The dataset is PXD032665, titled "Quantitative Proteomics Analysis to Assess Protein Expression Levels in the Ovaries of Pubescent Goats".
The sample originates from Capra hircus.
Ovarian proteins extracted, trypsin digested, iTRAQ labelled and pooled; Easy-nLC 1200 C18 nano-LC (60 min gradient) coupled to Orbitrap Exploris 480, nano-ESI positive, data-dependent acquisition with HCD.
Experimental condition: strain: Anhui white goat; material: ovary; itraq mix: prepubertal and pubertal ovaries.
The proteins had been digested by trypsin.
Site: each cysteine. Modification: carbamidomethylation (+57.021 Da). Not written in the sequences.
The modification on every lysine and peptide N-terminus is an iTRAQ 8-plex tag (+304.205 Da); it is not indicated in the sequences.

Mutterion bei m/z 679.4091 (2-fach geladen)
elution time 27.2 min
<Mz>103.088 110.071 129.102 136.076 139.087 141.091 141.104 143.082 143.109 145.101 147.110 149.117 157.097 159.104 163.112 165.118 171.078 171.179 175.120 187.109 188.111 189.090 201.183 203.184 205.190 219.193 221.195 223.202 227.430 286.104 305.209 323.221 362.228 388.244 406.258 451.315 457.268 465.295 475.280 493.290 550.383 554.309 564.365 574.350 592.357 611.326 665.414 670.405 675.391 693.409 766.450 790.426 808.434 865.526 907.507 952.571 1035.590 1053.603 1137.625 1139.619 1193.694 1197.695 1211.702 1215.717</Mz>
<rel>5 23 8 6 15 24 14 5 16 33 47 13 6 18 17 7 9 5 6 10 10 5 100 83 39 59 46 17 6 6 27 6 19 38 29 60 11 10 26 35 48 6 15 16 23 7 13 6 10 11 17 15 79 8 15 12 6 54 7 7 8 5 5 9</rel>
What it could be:
1. TSVTDVK | high, 99%
Molecular formula: C45[13C]14H104N14[15N]2O19; Theoretical neutral mass: 1356.8074 Da; Precursor error: -2.8 ppm; From protein: Nucleoporin SEH1 (SEH1L, A0A8C2PCS1); Protein's organism: Capra hircus; Precursor neutral mass: 1356.804 Da; Order not shown by the fragments: none
What each peak is: 808.43 b5, 451.32 y1, 550.38 y2, 493.29 b2, 406.26 b1, 305.21 whole tag, 475.28 b2-H2O, 592.36 b3, 766.45 y4, 574.35 b3-H2O, 564.37 a3, 790.43 b5-H2O, 907.51 b6, 665.41 y3, 952.57 y6, 693.41 b4, 675.39 b4-H2O, 465.30 a2, 865.53 y5, 670.41 prec-H2O++